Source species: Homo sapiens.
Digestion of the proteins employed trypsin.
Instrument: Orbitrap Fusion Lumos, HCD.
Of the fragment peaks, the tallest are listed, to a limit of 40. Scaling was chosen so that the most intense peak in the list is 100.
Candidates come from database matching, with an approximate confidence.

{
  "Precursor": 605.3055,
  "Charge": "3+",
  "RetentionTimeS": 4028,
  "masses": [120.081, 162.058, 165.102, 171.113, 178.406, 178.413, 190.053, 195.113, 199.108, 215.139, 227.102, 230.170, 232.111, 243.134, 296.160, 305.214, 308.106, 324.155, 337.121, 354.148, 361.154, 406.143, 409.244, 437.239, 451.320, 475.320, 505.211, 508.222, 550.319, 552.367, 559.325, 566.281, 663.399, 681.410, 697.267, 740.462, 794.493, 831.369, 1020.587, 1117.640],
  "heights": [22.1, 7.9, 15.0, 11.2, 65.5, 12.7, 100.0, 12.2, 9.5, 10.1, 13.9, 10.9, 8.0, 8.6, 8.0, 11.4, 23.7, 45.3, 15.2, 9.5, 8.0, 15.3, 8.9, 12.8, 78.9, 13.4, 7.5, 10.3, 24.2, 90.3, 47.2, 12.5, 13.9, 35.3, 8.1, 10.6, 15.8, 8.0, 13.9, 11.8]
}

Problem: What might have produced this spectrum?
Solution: [Acetyl]-M[Oxidation]FC[Carbamidomethyl]VTPPELETK[TMTpro], 0.99

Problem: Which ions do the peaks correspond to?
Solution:
| m/z | ion |
|---|---|
| 120.081 | imm. F |
| 162.058 | a1 |
| 171.113 | internal TP-CO |
| 190.053 | b1 |
| 195.113 | internal PP |
| 199.108 | internal TP |
| 215.139 | internal EL-CO |
| 227.102 | internal PE |
| 243.134 | internal EL |
| 296.160 | internal TPP |
| 305.214 | tag ion |
| 308.106 | internal FC[Carbamidomethyl] |
| 324.155 | internal PPE |
| 337.121 | b2 |
| 361.154 | internal C[Carbamidomethyl]VT |
| 437.239 | internal PPEL |
| 451.320 | y1 |
| 508.222 | internal FC[Carbamidomethyl]VT |
| 550.319 | y7-H2O++ |
| 552.367 | y2 |
| 559.325 | y7++ |
| 566.281 | internal PPELE |
| 663.399 | y3-H2O |
| 681.410 | y3 |
| 697.267 | b5 |
| 794.493 | y4 |
| 1020.587 | y6 |
| 1117.640 | y7 |

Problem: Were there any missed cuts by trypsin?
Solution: It has none.

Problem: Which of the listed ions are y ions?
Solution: y1, y2, y3, y4, y6 and y7.

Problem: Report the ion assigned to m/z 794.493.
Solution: It is y4 at m/z 794.493: the last 4 residues (LETK), charge 1+.

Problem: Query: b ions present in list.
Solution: b1, b2 and b5.